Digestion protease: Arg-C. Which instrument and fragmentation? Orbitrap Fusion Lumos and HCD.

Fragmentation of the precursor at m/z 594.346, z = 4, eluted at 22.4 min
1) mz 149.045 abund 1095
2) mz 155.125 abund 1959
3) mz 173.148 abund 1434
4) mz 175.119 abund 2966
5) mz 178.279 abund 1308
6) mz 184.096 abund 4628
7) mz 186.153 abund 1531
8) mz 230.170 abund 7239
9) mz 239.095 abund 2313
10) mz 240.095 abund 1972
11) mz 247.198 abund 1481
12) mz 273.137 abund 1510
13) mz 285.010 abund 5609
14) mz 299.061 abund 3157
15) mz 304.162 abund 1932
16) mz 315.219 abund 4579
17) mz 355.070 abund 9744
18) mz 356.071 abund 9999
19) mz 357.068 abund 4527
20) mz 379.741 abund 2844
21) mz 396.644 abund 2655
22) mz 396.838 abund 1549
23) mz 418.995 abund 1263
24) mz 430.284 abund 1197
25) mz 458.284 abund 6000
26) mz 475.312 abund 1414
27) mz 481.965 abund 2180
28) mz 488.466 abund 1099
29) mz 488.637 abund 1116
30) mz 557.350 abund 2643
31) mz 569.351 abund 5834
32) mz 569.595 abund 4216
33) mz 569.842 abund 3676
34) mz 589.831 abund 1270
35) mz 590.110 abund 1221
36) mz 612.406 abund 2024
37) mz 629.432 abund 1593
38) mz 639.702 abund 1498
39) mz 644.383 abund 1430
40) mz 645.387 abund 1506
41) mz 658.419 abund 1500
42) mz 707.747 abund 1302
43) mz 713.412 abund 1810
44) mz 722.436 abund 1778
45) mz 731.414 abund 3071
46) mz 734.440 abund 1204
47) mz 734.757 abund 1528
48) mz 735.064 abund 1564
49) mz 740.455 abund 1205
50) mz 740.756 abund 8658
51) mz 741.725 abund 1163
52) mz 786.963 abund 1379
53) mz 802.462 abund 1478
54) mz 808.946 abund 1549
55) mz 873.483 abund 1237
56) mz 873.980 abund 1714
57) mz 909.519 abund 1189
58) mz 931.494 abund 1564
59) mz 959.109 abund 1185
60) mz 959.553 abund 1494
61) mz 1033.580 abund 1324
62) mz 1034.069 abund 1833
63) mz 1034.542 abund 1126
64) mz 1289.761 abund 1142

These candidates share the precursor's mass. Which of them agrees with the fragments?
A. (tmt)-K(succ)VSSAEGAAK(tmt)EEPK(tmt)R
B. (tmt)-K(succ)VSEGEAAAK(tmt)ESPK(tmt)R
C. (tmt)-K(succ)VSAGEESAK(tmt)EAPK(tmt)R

A
The counts of b and y ions that match are 18 for A, 9 for B and 9 for C.

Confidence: high, 90%
Labelled peaks: whole tag at 230.170, b1 at 458.284, y3++ at 315.219, b4 at 731.414, y1 at 175.119, y4++ at 379.741, b2 at 557.350, y9+++ at 481.965, y3-NH3 at 612.406, b4-H2O at 713.412, y9++ at 722.436, b12++ M+1 at 873.980, y3 at 629.432, b6 at 931.494, b11++ at 808.946, y7++ at 658.419, y14+++ at 639.702, b5 at 802.462, b3 at 644.383, y10++ at 786.963, precursor-H2O++++ at 589.831, b12++ at 873.483, y4-H2O at 740.455, a1 at 430.284, y13++ at 909.519